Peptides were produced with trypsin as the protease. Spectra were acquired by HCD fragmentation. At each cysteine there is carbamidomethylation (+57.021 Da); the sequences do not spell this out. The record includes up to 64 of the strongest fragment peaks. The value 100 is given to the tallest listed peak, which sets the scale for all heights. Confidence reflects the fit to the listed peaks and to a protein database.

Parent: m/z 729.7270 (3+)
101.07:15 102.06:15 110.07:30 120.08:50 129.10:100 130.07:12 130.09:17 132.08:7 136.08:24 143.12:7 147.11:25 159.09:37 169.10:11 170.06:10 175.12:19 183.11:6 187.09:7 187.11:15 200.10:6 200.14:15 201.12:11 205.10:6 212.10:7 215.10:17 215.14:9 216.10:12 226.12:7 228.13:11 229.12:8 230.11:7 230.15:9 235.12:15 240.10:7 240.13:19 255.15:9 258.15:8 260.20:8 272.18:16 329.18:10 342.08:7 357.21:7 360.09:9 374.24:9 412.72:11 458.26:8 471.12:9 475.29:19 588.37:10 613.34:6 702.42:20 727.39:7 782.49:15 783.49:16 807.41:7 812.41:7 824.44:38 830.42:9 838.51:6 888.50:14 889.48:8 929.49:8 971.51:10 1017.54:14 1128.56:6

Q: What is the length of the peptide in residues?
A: Its length is 18 residues.

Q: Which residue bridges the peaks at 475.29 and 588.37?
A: The gap is 113.08, which matches leucine or isoleucine (L/I), residue mass 113.08.

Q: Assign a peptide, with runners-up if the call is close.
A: VDEKTKEVIQEWNLTNIK
Conf.: almost certain, 99%
Also possible: none close

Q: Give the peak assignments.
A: immonium Q (101.07), immonium E (102.06), y1-H2O (129.10), y1-NH3 (130.09), y1 (147.11), immonium W (159.09), a2 (187.11), b2 (215.10), y2 (260.20), int NLT (329.18), y3-NH3 (357.21), y3 (374.24), y4-NH3 (458.26), y4 (475.29), y5 (588.37), y6 (702.42), b7-H2O (812.41), b7 (830.42), y7 (888.50), b8 (929.49), y8 (1017.54), y9-NH3 (1128.56)